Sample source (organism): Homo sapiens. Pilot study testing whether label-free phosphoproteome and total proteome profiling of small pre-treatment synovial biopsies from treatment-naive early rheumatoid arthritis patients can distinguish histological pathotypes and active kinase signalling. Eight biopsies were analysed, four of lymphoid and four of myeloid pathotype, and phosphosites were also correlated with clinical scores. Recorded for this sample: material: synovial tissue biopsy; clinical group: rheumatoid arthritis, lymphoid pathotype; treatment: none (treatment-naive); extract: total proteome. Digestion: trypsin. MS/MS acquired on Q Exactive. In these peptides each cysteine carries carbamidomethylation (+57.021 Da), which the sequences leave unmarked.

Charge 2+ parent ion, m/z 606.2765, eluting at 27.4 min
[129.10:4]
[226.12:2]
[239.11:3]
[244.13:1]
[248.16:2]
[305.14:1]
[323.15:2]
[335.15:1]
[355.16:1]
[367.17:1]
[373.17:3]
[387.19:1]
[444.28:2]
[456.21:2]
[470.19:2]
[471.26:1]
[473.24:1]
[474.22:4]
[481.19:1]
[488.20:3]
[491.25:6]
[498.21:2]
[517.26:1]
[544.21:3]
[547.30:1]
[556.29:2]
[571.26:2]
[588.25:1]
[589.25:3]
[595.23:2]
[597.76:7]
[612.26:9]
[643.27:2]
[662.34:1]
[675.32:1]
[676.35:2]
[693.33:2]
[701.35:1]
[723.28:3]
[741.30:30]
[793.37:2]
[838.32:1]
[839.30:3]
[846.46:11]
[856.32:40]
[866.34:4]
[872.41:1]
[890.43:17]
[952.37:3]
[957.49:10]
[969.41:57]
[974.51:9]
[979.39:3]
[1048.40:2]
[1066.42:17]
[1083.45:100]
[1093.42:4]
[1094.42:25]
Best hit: KNLDENYCR - very high, 99%
Modified residues: only the fixed ones; Calculated monoisotopic mass: 1210.5401 Da; Precursor mass error: -1.3 ppm; Cleavages seen: 7 of 8; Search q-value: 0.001; Protein match: Plasminogen (PLG, P00747); Measured neutral mass: 1210.538 Da; Peptide ends: one end was not made by the enzyme
What each peak is: b2-NH3 226.12, y2 335.15, b4 471.26, y3-NH3 481.19, y3 498.21, y4-NH3 595.23, parent-NH3^2 597.76, y4 612.26, y5-H2O 723.28, y5 741.30, y6-NH3 839.30, y6 856.32, y7 969.41, y8-NH3 1066.42, y8 1083.45